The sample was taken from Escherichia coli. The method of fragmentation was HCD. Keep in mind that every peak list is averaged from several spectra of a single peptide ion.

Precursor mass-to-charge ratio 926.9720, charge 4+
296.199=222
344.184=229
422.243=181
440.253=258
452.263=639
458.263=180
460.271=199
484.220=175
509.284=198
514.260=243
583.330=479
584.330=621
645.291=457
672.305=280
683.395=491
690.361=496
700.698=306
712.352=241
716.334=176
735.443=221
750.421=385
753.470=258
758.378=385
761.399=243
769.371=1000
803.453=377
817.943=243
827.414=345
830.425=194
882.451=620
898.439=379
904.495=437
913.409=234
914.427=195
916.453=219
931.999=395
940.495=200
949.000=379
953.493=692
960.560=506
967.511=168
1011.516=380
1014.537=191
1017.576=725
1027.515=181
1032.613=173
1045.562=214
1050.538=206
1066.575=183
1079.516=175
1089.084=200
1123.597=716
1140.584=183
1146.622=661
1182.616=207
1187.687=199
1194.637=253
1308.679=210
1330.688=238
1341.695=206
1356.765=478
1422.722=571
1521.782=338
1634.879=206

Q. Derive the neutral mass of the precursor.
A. A neutral mass of 3703.859 Da follows from (m/z − 1.00728) × 4.

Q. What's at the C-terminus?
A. K, lysine.

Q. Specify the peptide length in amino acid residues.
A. It contains 35 residues.

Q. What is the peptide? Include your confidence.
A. AAIEEMLASLPAEW[+15.9949]SNIDILVNNAGLALGMEPAHK (highly likely)

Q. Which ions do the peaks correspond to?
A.
  452.263 y4
  712.352 y6
  769.371 y7
  882.451 y8
  953.493 y9
  1066.575 y10
  1123.597 y11
  1194.637 y12
  1308.679 y13
  1422.722 y14
  1521.782 y15
  761.399 y15++
  1634.879 y16
  817.943 y16++
  583.330 y17+++
  931.999 y18++
  1045.562 y20++
  1089.084 y21++
  514.260 b5
  645.291 b6
  758.378 b7
  916.453 b9
  898.439 b9-H2O
  1011.516 b10-H2O

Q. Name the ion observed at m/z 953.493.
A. m/z 953.493 represents y9, namely the last 9 residues (ALGMEPAHK), charge 1+.

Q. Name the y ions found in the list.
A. y4, y6, y7, y8, y9, y10, y11, y12, y13, y14, y15, y16, y17, y18, y20 and y21.

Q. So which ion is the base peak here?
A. m/z 769.371 corresponds to y7, i.e. the last 7 residues (GMEPAHK), charge 1+.